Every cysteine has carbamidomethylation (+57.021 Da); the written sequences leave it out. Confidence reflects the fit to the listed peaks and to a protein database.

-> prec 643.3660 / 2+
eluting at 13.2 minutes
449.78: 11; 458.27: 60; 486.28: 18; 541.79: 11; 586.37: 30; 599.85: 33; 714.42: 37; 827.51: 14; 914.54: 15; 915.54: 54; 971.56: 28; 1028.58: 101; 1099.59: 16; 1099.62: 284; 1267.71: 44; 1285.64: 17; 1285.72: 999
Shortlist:
* SVAGGSLQKPVSR (confidence 0.99)
Mods: none
Chemical formula: C54H96N18O18
Calculated monoisotopic mass: 1284.7150 Da
Share of listed intensity explained: 91%
Protein: Proline rich 36 (Prr36, E9PV26)
Protein's organism: Mus musculus
Residues whose order the peaks leave open: P10-R13
Assignments:
mz,ion
458.27,y4
486.28,y9^2
586.37,y5
599.85,y12^2
714.42,y6
827.51,y7
914.54,y8
971.56,y9
1028.58,y10
1099.62,y11
1285.72,p

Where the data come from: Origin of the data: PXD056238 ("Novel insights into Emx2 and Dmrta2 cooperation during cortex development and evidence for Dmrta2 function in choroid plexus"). Derived from Mus musculus. Digestion protease: trypsin. For these measurements the instrument was timsTOF Pro.